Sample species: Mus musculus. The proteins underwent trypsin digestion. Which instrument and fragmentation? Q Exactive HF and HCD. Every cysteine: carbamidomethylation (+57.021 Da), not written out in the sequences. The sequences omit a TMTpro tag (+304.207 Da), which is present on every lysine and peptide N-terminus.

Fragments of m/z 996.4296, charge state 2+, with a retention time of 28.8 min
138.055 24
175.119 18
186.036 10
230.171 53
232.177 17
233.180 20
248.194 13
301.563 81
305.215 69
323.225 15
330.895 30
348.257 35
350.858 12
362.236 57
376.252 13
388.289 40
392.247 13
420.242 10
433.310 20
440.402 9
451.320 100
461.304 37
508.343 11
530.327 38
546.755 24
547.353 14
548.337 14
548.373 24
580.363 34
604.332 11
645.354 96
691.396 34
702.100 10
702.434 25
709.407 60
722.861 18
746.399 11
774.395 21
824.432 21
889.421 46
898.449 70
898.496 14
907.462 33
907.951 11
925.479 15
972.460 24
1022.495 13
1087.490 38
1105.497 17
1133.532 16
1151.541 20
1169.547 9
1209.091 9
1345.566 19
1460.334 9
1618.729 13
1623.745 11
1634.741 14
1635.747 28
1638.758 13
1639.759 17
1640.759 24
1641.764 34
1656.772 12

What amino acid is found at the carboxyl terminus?
K, that is, lysine.

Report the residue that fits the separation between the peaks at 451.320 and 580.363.
The gap equals 129.043 and corresponds to glutamate (E), which has a residue mass of 129.043.

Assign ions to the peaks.
whole tag 305.215
b_1 362.236
a_2 433.310
y_1 451.320
b_2 461.304
b_3-H3PO4 530.327
y_2 580.363
b_4-H3PO4 645.354
y_3-H2O 691.396
y_3 709.407
b_5-H3PO4 774.395
y_4 824.432
b_6-H3PO4 889.421
y_5-H3PO4 907.462
y_6-H3PO4 1022.495
y_7-H3PO4 1151.541

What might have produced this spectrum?
GVS[+79.9663]DEDT[+79.9663]DEEK
Estimated confidence: 0.90

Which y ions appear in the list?
y1, y2, y3 and y4.

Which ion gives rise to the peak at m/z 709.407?
The peak at m/z 709.407 is the ion y_3, which here means the last 3 residues (EEK), charge 1+.

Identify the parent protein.
Rab GTPase-activating protein 1 (Rabgap1, A2AWA9), residues 985 to 995.

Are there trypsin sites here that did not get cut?
No missed sites.